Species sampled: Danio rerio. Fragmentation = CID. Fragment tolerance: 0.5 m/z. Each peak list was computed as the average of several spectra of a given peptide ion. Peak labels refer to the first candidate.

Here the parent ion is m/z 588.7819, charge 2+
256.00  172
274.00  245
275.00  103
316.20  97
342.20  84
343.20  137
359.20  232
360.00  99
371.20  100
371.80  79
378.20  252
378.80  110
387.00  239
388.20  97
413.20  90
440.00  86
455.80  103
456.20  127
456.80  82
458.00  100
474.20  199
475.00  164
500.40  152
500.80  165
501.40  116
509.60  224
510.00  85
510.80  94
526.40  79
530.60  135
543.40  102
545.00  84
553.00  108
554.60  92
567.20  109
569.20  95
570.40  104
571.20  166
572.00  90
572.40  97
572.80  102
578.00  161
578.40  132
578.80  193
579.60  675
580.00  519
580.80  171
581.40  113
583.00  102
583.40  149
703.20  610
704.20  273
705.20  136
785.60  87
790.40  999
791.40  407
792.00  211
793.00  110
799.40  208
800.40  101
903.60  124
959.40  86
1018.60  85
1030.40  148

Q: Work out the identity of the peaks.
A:
378.20  y3 +C(cam)AK
703.20  y6 +DPI
790.40  y7 +S
903.60  y8 +L
1018.60  y9 +D
274.00  b3 +ASD
474.20  b5 +LS
799.40  b8 +DPI
959.40  b9 +C(cam)
1030.40  b10 +A
256.00  b3-H2O
456.20  b5-H2O
359.20  a4
571.20  b6-H2O or y5-NH3
579.60  p-H2O++
704.20  y6 13C
791.40  y7 13C
800.40  b8 13C

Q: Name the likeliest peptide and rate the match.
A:
* ASDLSDPIC(cam)AK (prob. 99%)